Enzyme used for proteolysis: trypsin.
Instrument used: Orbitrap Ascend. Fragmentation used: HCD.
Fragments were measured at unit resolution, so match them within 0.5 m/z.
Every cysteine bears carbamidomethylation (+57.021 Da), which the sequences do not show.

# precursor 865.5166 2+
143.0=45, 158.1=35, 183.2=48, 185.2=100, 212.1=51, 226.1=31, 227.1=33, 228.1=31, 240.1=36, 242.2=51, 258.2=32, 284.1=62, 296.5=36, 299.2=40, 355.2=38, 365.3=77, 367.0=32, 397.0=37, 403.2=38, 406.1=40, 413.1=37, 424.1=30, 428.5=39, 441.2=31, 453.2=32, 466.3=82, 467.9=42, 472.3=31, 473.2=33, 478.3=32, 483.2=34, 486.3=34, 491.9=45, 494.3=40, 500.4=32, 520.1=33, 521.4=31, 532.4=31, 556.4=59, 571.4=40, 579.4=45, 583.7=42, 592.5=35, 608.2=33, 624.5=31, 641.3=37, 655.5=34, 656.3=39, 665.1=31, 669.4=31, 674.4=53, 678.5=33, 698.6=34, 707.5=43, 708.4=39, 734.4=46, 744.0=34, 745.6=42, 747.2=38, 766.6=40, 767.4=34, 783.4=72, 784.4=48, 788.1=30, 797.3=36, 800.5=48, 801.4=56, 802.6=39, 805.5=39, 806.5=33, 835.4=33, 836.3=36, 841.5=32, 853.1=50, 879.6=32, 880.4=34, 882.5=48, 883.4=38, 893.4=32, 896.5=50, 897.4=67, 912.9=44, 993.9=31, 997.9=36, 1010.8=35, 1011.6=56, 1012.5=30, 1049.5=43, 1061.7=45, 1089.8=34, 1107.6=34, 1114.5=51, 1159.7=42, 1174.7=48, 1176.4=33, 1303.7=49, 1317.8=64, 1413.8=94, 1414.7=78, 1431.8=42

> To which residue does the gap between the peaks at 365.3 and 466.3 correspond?
Peak-to-peak difference 101.0; matches threonine (T), residue mass 101.0.

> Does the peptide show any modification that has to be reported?
Yes, modified as follows: a heavy SILAC label on K15.

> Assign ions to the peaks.
y3 +PIK(+8) 365.3
y4 +T 466.3
y5 +I 579.4
y7 +II 805.5
y9 +QQ 1061.7
y10 +L 1174.7
y11 +E 1303.7
y12 +Q 1431.8
b3 +NAL 299.2
b5 +QE 556.4
b6 +L 669.4
b7 +Q 797.3
a2 158.1

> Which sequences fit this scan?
{"NALQELQQIIITPIK(+8)": "secure"}

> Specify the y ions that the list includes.
y3, y4, y5, y7, y9, y10, y11 and y12.

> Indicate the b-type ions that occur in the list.
b3, b5, b6 and b7.

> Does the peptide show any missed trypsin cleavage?
Missed sites: 0.

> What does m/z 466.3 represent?
The signal at m/z 466.3 is annotated y4: the last 4 residues (TPIK), charge 1+.